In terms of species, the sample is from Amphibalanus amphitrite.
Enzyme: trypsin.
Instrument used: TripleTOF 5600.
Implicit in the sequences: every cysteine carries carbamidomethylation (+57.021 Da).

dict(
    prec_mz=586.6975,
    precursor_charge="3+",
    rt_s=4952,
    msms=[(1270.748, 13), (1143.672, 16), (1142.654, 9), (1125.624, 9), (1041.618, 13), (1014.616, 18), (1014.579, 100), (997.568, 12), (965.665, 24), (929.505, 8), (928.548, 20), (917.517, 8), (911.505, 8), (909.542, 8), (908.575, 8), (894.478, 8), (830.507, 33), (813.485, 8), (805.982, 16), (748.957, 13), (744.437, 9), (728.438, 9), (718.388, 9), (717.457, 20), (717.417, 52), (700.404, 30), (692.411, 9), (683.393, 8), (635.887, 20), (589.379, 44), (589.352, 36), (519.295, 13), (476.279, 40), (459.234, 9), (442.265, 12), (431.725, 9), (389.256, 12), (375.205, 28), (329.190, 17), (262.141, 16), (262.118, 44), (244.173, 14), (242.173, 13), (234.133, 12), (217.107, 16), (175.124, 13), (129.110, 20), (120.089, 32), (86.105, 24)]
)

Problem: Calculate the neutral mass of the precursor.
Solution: 1757.071 Da, where the mass equals 3 times (m/z − 1.00728).

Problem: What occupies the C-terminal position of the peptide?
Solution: That is arginine (R).

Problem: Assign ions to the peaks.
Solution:
175.124  y1 +R
389.256  y3 +TL
476.279  y4 +S
589.379  y5 +L
717.417  y6 +Q
830.507  y7 +L
917.517  y8 +S
1014.579  y9 +P
1142.654  y10 +Q
1270.748  y11 +K
635.887  y11^2
692.411  y12^2 +L
748.957  y13^2 +L
805.982  y14^2 +N
262.118  b2 +FN
375.205  b3 +L
744.437  b6 +LKQ
928.548  b8 +PS
1041.618  b9 +L
700.404  y6-NH3
813.485  y7-NH3
997.568  y9-NH3
1125.624  y10-NH3
683.393  y12-H2O^2
911.505  b8-NH3
234.133  a2
442.265  int(SLQL)

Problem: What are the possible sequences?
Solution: FNLLKQPSLQLSTLR, 99%